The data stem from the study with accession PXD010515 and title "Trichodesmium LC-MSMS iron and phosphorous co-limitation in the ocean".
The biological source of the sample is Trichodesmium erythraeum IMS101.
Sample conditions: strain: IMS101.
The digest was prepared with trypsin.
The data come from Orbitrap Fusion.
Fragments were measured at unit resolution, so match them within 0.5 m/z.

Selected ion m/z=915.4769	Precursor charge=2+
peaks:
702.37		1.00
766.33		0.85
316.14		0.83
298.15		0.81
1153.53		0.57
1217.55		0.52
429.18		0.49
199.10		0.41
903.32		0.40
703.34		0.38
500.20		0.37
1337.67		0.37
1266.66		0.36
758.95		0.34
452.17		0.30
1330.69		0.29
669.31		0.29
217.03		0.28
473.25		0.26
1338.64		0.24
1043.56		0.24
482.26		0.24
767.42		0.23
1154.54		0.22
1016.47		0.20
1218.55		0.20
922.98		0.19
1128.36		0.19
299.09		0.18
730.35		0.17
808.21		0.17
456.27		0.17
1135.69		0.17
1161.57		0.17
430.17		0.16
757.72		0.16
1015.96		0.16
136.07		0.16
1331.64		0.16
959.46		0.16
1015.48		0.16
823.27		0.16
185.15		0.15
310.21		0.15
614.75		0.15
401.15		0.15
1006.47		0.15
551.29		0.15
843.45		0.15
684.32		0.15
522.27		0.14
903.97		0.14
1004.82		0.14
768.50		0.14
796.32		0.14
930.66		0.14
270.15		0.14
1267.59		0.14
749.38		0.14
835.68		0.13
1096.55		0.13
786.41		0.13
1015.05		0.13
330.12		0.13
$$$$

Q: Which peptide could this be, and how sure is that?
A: DTVLALGGSLHPM[+15.9949]EVFK, firm, 99%

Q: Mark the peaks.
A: y6 at 766.33; b3 at 316.14; b3-H2O at 298.15; y11 at 1217.55; b4 at 429.18; b2-H2O at 199.10; y7 at 903.32; b5 at 500.20; y12 at 1330.69; y5 at 669.31; b2 at 217.03; b5-H2O at 482.26; y6 13C at 767.42; y8 at 1016.47; y11 13C at 1218.55; b12 at 1161.57; b4 13C at 430.17; y12 13C at 1331.64; a4 at 401.15; y4 at 522.27; b9-H2O at 796.32; a9 at 786.41

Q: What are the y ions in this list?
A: y4, y5, y6, y7, y8, y11 and y12.